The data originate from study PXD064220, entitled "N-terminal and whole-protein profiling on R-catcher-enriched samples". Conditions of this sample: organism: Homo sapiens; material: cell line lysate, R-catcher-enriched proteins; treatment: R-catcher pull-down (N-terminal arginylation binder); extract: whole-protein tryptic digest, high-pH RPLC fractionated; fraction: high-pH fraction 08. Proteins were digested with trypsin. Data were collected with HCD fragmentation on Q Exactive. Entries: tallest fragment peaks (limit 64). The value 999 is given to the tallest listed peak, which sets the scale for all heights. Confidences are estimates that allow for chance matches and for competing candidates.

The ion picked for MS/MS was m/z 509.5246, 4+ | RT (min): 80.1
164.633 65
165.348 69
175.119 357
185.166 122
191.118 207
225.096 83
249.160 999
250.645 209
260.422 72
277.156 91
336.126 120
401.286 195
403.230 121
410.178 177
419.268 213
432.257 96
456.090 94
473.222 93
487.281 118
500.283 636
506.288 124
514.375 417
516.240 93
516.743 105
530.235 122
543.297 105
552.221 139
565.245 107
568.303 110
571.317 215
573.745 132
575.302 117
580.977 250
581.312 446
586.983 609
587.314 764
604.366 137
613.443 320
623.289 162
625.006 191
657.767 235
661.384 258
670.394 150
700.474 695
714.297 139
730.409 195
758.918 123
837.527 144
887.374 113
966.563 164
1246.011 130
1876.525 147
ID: YIGGEGHNLQEHSVILIR (confidence 0.99)
Mods: none
Formula: C90H143N27O27
Calculated monoisotopic mass: 2034.0647 Da
Error: +2.3 ppm
Annotation: y1 at 175.12, a2 at 249.16, b2 at 277.16, y3 at 401.29, y7 2+ at 419.27, y4 at 514.38, y16 3+ at 586.98, y16 3+ M+1 at 587.31, y10 2+ at 604.37, y5 at 613.44, y11 2+ at 661.38, y6 at 700.47, y7 at 837.53, y8 at 966.56